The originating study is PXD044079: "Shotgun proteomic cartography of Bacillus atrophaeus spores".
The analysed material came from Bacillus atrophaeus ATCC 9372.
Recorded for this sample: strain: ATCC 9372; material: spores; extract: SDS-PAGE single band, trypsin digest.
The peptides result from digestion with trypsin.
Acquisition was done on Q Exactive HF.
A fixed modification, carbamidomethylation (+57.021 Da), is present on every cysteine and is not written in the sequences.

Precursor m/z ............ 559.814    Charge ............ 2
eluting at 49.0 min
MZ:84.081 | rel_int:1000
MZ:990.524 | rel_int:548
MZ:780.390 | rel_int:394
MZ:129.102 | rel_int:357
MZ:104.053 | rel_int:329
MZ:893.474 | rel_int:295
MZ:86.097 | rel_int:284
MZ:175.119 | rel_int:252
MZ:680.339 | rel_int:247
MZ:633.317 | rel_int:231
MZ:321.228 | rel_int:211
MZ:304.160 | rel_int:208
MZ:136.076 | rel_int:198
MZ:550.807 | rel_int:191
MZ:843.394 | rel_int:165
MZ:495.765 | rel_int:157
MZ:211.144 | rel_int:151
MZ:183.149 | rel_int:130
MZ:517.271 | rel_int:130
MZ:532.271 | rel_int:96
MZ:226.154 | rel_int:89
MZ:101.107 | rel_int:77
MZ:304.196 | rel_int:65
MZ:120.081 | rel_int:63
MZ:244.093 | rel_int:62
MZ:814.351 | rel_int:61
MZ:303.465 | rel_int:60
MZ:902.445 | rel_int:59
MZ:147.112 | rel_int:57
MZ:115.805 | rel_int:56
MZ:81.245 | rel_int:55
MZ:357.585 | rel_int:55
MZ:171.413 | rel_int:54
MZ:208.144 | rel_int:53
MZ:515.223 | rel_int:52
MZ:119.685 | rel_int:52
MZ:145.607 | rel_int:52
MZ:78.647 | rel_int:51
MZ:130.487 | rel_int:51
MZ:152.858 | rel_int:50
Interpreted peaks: 84.08 is imm K-NH3 | 86.10 is imm L/I | 101.11 is a1 | 120.08 is imm F | 175.12 is y1 | 183.15 is internal PL-CO | 208.14 is b2-H2O | 211.14 is internal PL | 226.15 is b2 | 304.16 is y2 | 321.23 is b3-H2O | 495.77 is y8^2+ | 532.27 is y4 | 550.81 is parent-H2O^2+ | 633.32 is y5 | 780.39 is y6 | 893.47 is y7 | 990.52 is y8
Proposed peptide: KPLFTVEER
Confidence in the match: confident
Lower-ranked matches: none in contention
Molecular formula: C51H83N13O15; Cleavages seen: 7 of 8; From protein: Phosphopantetheine adenylyltransferase (coaD, A0ABN3ZAN8); Protein positions: 43-51; Protein's organism: Bacillus atrophaeus; Precursor neutral mass: 1117.613 Da